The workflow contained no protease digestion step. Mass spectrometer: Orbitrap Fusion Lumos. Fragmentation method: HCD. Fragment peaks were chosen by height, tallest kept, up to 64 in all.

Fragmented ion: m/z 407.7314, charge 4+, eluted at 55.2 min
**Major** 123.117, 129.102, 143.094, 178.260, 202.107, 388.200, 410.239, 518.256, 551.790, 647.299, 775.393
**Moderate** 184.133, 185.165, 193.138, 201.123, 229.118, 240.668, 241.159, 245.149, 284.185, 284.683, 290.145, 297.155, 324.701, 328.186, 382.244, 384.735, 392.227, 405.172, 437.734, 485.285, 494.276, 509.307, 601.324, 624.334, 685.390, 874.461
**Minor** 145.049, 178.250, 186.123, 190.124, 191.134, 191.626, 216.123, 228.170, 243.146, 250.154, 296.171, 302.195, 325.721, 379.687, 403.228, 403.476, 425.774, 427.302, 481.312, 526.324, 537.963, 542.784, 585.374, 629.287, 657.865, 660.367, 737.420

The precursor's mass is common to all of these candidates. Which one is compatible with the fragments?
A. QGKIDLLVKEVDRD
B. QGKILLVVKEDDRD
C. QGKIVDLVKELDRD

QGKIVDLVKELDRD, candidate C. Counting the matched b and y ions gives 6 for A, 4 for B and 12 for C.

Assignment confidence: very high
Explained peaks: GK internal (186.123); DL-CO internal (201.123); VK internal (228.170); DL internal (229.118); y2 (290.145); b3-H2O (296.171); b3-NH3 (297.155); IVD internal (328.186); y6-NH3^2+ (379.687); y6^2+ (388.200); precursor-H2O^4+ (403.228); precursor-NH3^4+ (403.476); y3 (405.172); b4-NH3 (410.239); y7^2+ (437.734); y8^2+ (494.276); b5-NH3 (509.307); y4 (518.256); y9-H2O^2+ (542.784); y9^2+ (551.790); y10^2+ (601.324); b6-NH3 (624.334); y5-H2O (629.287); y5 (647.299); y11^2+ (657.865); b7-NH3 (737.420); y6 (775.393); y7 (874.461)